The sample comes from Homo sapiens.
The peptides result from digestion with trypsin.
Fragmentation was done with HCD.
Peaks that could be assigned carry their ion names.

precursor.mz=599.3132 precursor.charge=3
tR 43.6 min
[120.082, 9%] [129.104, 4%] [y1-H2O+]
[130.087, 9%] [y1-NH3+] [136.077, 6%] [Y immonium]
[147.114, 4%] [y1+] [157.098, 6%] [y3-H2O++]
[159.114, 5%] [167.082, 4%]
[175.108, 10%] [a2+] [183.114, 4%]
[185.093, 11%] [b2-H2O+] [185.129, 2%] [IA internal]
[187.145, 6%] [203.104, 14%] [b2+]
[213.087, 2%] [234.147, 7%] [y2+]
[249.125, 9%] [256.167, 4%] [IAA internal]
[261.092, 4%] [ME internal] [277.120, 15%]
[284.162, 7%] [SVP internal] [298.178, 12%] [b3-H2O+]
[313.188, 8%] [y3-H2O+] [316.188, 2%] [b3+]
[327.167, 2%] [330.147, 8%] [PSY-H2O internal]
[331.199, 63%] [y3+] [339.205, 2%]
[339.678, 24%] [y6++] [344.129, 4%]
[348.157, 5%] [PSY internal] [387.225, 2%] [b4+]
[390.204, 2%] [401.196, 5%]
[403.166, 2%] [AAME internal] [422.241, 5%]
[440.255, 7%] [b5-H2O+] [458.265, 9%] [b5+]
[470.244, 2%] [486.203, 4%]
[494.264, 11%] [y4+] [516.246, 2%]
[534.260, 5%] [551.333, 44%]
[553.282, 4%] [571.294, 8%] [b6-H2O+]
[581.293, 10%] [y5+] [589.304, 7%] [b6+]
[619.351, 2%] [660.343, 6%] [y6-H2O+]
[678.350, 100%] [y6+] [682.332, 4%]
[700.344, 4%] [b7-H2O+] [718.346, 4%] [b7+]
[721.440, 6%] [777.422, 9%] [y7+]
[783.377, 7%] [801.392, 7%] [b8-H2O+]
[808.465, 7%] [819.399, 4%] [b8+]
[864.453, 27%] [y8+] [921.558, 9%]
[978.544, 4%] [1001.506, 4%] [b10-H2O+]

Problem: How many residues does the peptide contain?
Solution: 17 residues.

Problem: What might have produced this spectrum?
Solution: TTIAAMETISVPSYPSK
ID confidence: high, 99%

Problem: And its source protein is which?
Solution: Apoptosis-stimulating of p53 protein 2 (TP53BP2, Q13625), residues 757 to 773.

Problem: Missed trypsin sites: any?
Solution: No missed sites.

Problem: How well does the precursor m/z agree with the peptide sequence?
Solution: The expected m/z is 599.3097, making the error +5.8 ppm.